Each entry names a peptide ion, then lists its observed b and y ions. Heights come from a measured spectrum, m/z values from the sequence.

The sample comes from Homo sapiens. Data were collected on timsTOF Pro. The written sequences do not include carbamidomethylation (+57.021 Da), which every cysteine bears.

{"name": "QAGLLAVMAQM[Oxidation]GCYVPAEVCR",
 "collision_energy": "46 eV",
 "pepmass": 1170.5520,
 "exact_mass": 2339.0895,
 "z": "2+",
 "data": [[335.150, 40, "y2"], [370.208, 56, "b4"], [434.218, 29, "y3"], [483.293, 27, "b5"], [554.330, 8, "b6"], [563.261, 20, "y4"], [731.350, 100, "y6"], [784.439, 36, "b8"], [830.419, 35, "y7"], [855.476, 27, "b9"], [1153.513, 9, "y9"], [1210.534, 26, "y10"], [1609.754, 39, "b15"]]}

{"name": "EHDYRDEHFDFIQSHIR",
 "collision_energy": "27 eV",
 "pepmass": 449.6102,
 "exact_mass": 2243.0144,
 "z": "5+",
 "data": [[267.109, 18, "b2"], [288.203, 31, "y2"], [377.222, 44, "y6 2+"], [382.136, 100, "b3"], [408.667, 62, "b6 2+"], [425.262, 25, "y3"], [450.756, 23, "y7 2+"], [512.294, 97, "y4"], [541.718, 23, "b8 2+"], [640.353, 21, "y5"], [650.333, 25, "y10 2+"], [672.766, 30, "b10 2+"], [701.300, 14, "b5"], [753.437, 4, "y6"], [772.368, 13, "y12 2+"], [802.842, 20, "b12 2+"], [816.327, 14, "b6"], [945.370, 18, "b7"], [1015.532, 8, "y8"]]}

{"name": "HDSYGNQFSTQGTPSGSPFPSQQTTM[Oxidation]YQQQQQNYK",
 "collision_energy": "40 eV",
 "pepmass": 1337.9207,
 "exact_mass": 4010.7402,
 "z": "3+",
 "data": [[802.311, 55, "b7"], [808.395, 86, "y6"], [1008.958, 100, "y16 2+"], [1064.512, 55, "y8"], [1137.460, 61, "b10"], [1374.611, 59, "y10"], [1423.587, 25, "b13"]]}

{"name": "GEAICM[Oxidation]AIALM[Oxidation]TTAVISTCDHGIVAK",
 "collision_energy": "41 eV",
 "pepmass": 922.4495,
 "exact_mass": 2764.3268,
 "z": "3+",
 "data": [[244.166, 51, "y5 2+"], [258.108, 71, "b3"], [317.218, 37, "y3"], [370.208, 18, "y7 2+"], [371.193, 100, "b4"], [487.324, 87, "y5"], [531.223, 29, "b5"], [544.264, 50, "y10 2+"], [600.806, 68, "y11 2+"], [624.383, 38, "y6"], [650.340, 27, "y12 2+"], [678.259, 41, "b6"], [685.858, 64, "y13 2+"], [739.410, 21, "y7"], [749.296, 23, "b7"], [786.906, 38, "y15 2+"], [860.424, 58, "y16 2+"], [862.380, 49, "b8"], [899.440, 53, "y8"], [916.966, 57, "y17 2+"], [933.417, 34, "b9"], [952.484, 45, "y18 2+"], [1000.488, 58, "y9"], [1009.026, 42, "y19 2+"], [1044.545, 20, "y20 2+"], [1046.501, 35, "b10"], [1087.520, 44, "y10"], [1118.063, 49, "y21 2+"], [1140.012, 44, "b21 2+"], [1168.523, 26, "b22 2+"], [1198.078, 32, "y22 2+"], [1200.604, 35, "y11"], [1254.620, 33, "y23 2+"], [1299.673, 26, "y12"], [1310.118, 43, "b25 2+"], [1370.710, 39, "y13"]]}

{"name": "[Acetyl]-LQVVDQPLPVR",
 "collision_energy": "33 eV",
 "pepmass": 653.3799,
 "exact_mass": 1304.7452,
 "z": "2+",
 "data": [[274.187, 89, "y2"], [284.160, 90, "b2"], [371.240, 100, "y3"], [383.229, 68, "b3"], [482.297, 37, "b4"], [484.324, 53, "y4"], [581.377, 54, "y5"], [597.324, 8, "b5"], [709.436, 70, "y6"], [725.383, 28, "b6"], [822.436, 57, "b7"], [824.462, 54, "y7"], [923.531, 54, "y8"], [1022.599, 37, "y9"], [1032.572, 9, "b9"], [1150.658, 17, "y10"]]}

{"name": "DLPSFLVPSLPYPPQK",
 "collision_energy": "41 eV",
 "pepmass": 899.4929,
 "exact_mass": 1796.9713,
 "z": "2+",
 "data": [[413.203, 73, "b4"], [469.277, 100, "y4"], [673.356, 90, "b6"], [772.424, 39, "b7"], [1026.562, 85, "y9"], [1069.593, 59, "b10"], [1125.630, 17, "y10"]]}

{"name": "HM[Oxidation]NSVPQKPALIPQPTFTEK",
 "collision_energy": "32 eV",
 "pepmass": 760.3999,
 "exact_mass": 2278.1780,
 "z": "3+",
 "data": [[285.102, 31, "b2"], [377.203, 30, "y3"], [399.145, 61, "b3"], [474.245, 53, "y8 2+"], [486.177, 26, "b4"], [518.256, 52, "b9 2+"], [524.271, 22, "y4"], [585.245, 100, "b5"], [666.858, 46, "b12 2+"], [671.374, 27, "y12 2+"], [682.298, 10, "b6"], [722.372, 47, "y6"], [735.422, 38, "y13 2+"], [799.451, 37, "y14 2+"], [810.356, 34, "b7"], [847.977, 34, "y15 2+"], [938.451, 49, "b8"], [941.028, 17, "y17 2+"], [947.483, 64, "y8"], [951.998, 7, "b17 2+"], [998.049, 44, "y18 2+"], [1060.567, 17, "y9"], [1067.043, 32, "b19 2+"], [1071.567, 46, "y19 2+"], [1341.741, 7, "y12"]]}

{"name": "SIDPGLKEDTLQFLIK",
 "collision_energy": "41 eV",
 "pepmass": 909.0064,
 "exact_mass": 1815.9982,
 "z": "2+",
 "data": [[260.197, 87, "y2"], [316.150, 92, "b3"], [373.281, 40, "y3"], [470.225, 49, "b5"], [520.349, 100, "y4"], [583.309, 68, "b6"], [648.408, 57, "y5"], [711.404, 42, "b7"], [840.446, 52, "b8"], [862.540, 63, "y7"], [955.473, 52, "b9"], [977.567, 73, "y8"], [1056.521, 25, "b10"], [1106.609, 35, "y9"], [1169.605, 11, "b11"], [1234.704, 53, "y10"], [1297.663, 32, "b12"], [1444.732, 12, "b13"], [1670.900, 63, "b15"]]}

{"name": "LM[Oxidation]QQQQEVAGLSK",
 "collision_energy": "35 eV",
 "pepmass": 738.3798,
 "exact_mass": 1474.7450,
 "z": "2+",
 "data": [[234.145, 18, "y2"], [261.127, 73, "b2"], [347.229, 49, "y3"], [389.185, 25, "b3"], [404.250, 52, "y4"], [475.287, 100, "y5"], [517.244, 41, "b4"], [574.356, 29, "y6"], [645.302, 18, "b5"], [703.398, 48, "y7"], [773.361, 25, "b6"], [831.457, 15, "y8"], [902.404, 7, "b7"], [959.516, 33, "y9"], [1001.472, 35, "b8"], [1072.509, 34, "b9"], [1087.574, 31, "y10"], [1215.633, 27, "y11"]]}

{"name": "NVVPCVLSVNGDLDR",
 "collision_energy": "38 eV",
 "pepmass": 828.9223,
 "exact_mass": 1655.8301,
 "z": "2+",
 "data": [[214.119, 82, "b2"], [313.187, 70, "b3"], [403.230, 57, "y3"], [518.257, 13, "y4"], [570.270, 94, "b5"], [575.278, 69, "y5"], [689.321, 75, "y6"], [782.423, 65, "b7"], [788.390, 68, "y7"], [875.422, 100, "y8"], [988.506, 78, "y9"], [1087.574, 74, "y10"], [1247.605, 32, "y11"], [1344.658, 61, "y12"]]}

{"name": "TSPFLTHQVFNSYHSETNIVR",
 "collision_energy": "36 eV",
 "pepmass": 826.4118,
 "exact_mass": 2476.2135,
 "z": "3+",
 "data": [[274.187, 5, "y2"], [286.140, 25, "b3"], [387.271, 16, "y3"], [433.208, 52, "b4"], [478.251, 91, "y8 2+"], [501.314, 16, "y4"], [506.267, 46, "b9 2+"], [546.292, 65, "b5"], [559.783, 32, "y9 2+"], [602.362, 50, "y5"], [603.299, 30, "y10 2+"], [636.822, 16, "b11 2+"], [647.340, 28, "b6"], [660.321, 43, "y11 2+"], [680.338, 38, "b12 2+"], [731.405, 64, "y6"], [733.855, 34, "y12 2+"], [783.389, 36, "y13 2+"], [784.399, 16, "b7"], [818.437, 100, "y7"], [830.399, 32, "b14 2+"], [847.418, 24, "y14 2+"], [873.915, 45, "b15 2+"], [912.457, 13, "b8"], [915.948, 72, "y15 2+"], [938.437, 14, "b16 2+"], [955.496, 84, "y8"], [966.472, 59, "y16 2+"], [988.961, 18, "b17 2+"], [1011.526, 27, "b9"], [1023.014, 29, "y17 2+"], [1045.982, 13, "b18 2+"], [1096.548, 34, "y18 2+"], [1102.524, 36, "b19 2+"], [1118.559, 27, "y9"], [1145.074, 66, "y19 2+"], [1152.058, 16, "b20 2+"], [1158.594, 10, "b10"], [1188.590, 14, "y20 2+"], [1205.591, 21, "y10"], [1272.637, 8, "b11"], [1319.634, 21, "y11"], [1359.669, 8, "b12"], [1466.702, 7, "y12"], [1522.733, 13, "b13"], [1565.771, 17, "y13"]]}

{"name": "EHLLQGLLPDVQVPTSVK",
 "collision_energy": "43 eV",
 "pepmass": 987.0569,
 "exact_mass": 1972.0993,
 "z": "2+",
 "data": [[267.109, 58, "b2"], [333.213, 39, "y3"], [380.193, 82, "b3"], [434.261, 25, "y4"], [493.277, 58, "b4"], [531.314, 100, "y5"], [621.336, 47, "b5"], [630.382, 42, "y6"], [678.357, 72, "b6"], [758.441, 28, "y7"], [791.441, 45, "b7"], [857.509, 14, "y8"], [904.525, 26, "b8"], [1001.578, 25, "b9"], [1069.589, 49, "y10"], [1116.605, 13, "b10"], [1182.673, 40, "y11"], [1295.757, 24, "y12"], [1352.778, 13, "y13"], [1442.800, 19, "b13"], [1593.921, 12, "y15"]]}